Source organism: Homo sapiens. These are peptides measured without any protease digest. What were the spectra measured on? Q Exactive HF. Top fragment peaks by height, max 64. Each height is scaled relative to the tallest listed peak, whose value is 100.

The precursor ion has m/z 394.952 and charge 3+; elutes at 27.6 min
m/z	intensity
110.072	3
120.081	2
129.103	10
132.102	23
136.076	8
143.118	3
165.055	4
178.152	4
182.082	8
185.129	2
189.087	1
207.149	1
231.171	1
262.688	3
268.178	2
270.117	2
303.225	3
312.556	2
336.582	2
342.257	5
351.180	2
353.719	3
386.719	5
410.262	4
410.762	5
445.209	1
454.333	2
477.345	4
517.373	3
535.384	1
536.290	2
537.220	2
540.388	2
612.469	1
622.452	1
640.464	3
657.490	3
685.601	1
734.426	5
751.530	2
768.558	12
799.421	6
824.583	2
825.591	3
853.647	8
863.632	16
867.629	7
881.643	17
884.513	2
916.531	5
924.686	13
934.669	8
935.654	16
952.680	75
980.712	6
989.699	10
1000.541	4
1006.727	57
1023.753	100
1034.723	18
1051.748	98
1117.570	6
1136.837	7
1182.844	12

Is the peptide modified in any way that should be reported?
No, none to report.

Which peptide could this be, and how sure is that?
KRKKVKLAVL
ID confidence: 99%

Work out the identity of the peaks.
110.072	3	?
120.081	2	?
129.103	10	?
132.102	23	y1
136.076	8	?
143.118	3	?
165.055	4	?
178.152	4	?
182.082	8	?
185.129	2	LA internal
189.087	1	?
207.149	1	?
231.171	1	y2
262.688	3	b4-17^2
268.178	2	b2-17
270.117	2	?
303.225	3	?
312.556	2	?
336.582	2	?
342.257	5	?
351.180	2	?
353.719	3	?
386.719	5	?
410.262	4	?
410.762	5	?
445.209	1	?
454.333	2	?
477.345	4	?
517.373	3	b9-18^2
535.384	1	?
536.290	2	?
537.220	2	?
540.388	2	?
612.469	1	a5
622.452	1	b5-18
640.464	3	b5
657.490	3	?
685.601	1	?
734.426	5	?
751.530	2	b6-17
768.558	12	b6
799.421	6	?
824.583	2	?
825.591	3	?
853.647	8	a7
863.632	16	b7-18
867.629	7	?
881.643	17	b7
884.513	2	?
916.531	5	?
924.686	13	a8
934.669	8	b8-18
935.654	16	b8-17
952.680	75	b8
980.712	6	?
989.699	10	?
1000.541	4	?
1006.727	57	?
1023.753	100	a9
1034.723	18	b9-17
1051.748	98	b9
1117.570	6	?
1136.837	7	?
1182.844	12	precursor